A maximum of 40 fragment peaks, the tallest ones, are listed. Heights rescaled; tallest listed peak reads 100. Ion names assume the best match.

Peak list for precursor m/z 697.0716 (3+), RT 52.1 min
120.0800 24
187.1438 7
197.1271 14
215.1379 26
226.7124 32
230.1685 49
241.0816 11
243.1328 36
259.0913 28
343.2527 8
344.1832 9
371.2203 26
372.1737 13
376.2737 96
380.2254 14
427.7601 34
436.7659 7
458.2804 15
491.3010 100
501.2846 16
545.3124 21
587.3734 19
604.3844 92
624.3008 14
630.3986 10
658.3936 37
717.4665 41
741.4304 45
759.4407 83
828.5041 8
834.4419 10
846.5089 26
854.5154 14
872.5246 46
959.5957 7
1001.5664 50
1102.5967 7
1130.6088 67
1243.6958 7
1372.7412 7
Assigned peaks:
376.2737,y1
491.3010,y2
604.3844,y3
717.4665,y4
846.5089,y5
959.5957,y6
343.2527,b1
458.2804,b2
545.3124,b3
658.3936,b4
759.4407,b5
872.5246,b6
1001.5664,b7
1130.6088,b8
1243.6958,b9
1372.7412,b10
828.5041,y5-18
741.4304,b5-18
854.5154,b6-18
630.3986,a4
187.1438,int IT-28
197.1271,int IT-18
215.1379,int IT
241.0816,int EE-18
243.1328,int LE
259.0913,int EE
344.1832,int TLE
372.1737,int LEE
230.1685,cleaved tag
Suggested sequence: (tmt)-IDSITLEELEILDK(tmt) (99%)
Chemical formula: C88[13C]8H163N17[15N]2O31 | Precursor mass error: -2.0 ppm | Backbone bonds with an ion: 13 of 13 | Protein's organism: Arabidopsis thaliana | Order taken from the database: none

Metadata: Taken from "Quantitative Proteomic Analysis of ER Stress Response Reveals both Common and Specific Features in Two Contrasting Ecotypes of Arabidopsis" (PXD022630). The origin of the sample is Arabidopsis thaliana. Sample details: material: whole seedlings. The digesting enzyme was trypsin. Spectra were recorded on Q Exactive using HCD fragmentation.